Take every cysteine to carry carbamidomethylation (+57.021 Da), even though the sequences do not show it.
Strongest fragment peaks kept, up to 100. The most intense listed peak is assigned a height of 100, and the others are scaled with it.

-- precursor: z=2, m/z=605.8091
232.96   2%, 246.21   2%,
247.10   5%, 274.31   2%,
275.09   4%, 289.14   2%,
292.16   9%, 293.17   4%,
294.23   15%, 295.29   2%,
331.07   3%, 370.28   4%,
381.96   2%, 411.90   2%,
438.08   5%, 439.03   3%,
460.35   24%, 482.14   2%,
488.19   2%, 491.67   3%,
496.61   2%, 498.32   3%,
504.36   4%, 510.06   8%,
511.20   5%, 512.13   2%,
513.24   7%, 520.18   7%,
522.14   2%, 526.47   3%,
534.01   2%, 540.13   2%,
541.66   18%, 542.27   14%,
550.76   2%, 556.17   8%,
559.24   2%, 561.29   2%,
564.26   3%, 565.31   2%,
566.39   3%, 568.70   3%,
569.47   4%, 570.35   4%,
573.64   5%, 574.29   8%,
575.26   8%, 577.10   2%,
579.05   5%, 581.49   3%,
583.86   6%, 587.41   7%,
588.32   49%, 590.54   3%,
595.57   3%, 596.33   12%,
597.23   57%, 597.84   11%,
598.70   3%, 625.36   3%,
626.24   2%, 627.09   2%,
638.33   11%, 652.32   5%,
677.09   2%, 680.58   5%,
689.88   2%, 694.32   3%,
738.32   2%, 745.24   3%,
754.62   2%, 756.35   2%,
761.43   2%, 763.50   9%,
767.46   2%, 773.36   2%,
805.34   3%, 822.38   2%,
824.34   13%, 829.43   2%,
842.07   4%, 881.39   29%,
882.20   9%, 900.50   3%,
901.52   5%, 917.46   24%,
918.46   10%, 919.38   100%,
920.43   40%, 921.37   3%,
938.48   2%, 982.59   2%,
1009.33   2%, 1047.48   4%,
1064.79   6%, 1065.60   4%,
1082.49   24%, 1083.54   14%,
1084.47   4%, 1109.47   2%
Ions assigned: {"294.23": "y2", "694.32": "y6", "919.38": "y8", "460.35": "y8(2+)", "1082.49": "y9", "541.66": "y9(2+)", "292.16": "b2", "917.46": "b8", "805.34": "y7-17", "901.52": "y8-18", "275.09": "b2-17", "900.50": "b8-17", "1047.48": "b9-17", "597.23": "precursor-18(2+)", "918.46": "b8 13C", "920.43": "y8 13C", "1083.54": "y9 13C"}
Proposed peptides:
1. KYPQEAAEFK: very strong
Mods: none | Molecular formula: C56H83N13O17 | Mass error: +0.5 ppm | Intensity explained: 47% | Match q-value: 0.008 | Order taken from the database: P3-Q4, E5-E8, F9-K10

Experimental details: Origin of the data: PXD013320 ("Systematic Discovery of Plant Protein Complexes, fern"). The sample was prepared from Ceratopteris richardii. Sample details: run type: fraction series; material: frond extract; extract: native extract, size exclusion chromatography. For digestion, trypsin was used. Measured on Orbitrap Fusion. MS2 resolution: low (0.5 m/z tolerance).